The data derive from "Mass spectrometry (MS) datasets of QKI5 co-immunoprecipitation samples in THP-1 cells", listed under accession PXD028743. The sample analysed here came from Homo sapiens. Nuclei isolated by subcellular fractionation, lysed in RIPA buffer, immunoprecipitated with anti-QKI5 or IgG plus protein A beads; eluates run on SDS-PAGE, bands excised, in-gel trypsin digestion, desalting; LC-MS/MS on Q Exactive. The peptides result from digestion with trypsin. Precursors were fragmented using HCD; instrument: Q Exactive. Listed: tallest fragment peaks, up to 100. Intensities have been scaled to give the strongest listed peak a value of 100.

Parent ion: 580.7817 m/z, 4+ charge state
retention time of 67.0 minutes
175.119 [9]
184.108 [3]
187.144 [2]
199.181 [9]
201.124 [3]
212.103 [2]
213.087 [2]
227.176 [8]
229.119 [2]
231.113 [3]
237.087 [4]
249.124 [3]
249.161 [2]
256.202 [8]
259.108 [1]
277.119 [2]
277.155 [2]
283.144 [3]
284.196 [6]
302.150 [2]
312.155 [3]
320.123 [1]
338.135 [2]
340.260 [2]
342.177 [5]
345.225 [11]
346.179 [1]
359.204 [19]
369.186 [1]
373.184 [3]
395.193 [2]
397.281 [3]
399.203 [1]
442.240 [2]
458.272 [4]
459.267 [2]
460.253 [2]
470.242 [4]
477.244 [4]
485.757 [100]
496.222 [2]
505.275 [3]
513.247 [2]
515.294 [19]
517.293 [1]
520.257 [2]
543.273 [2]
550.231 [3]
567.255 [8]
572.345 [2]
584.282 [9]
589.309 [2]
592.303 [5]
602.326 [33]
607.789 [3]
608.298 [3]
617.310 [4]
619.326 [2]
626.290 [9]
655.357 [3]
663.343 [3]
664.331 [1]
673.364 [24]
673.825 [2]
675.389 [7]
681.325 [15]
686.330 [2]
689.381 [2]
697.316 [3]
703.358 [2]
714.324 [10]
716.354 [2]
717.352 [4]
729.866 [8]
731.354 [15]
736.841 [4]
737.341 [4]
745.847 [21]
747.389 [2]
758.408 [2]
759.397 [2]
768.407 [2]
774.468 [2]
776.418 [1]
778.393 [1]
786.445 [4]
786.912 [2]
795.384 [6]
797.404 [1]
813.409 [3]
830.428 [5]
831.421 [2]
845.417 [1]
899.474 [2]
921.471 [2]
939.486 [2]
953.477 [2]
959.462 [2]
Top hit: NPPGFAFVEFEDPRDAADAVR
Probability correct: 0.99
Molecular formula: C104H150N28O33; Theoretical neutral mass: 2319.0920 Da; Intensity explained: 59%; Bonds covered: 14 of 20; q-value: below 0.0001; Protein: Serine/arginine-rich splicing factor 3 (SRSF3, P84103); Protein positions: 44-64; Organism: Homo sapiens; Observed mass: 2319.098 Da
Peaks accounted for: y1+ 175.12, a2+ 184.11, int. VE-CO 201.12, b2+ 212.10, int. DP 213.09, int. VE 229.12, int. EF-CO 249.12, int. EF-H2O 259.11, int. EF 277.12, int. PGF 302.15, y3+ 345.23, int. DPR 369.19, int. PPGF 399.20, y4-H2O+ 442.24, y4+ 460.25, int. PPGFA 470.24, y9-NH3++ 477.24, y9++ 485.76, b5-NH3+ 496.22, b5+ 513.25, int. PGFAF 520.26, y10++ 543.27, b6-NH3+ 567.26, b6+ 584.28, y6+ 602.33, y11++ 607.79, int. PPGFAF 617.31, int. PGFAFV 619.33, int. PRDAAD 626.29, y12++ 681.33, a7+ 703.36, b7-NH3+ 714.32, y7+ 717.35, b7+ 731.35, y13-H2O++ 736.84, y13-NH3++ 737.34, y13++ 745.85, y14++ 795.38, b8+ 830.43, y9-NH3+ 953.48, b9+ 959.46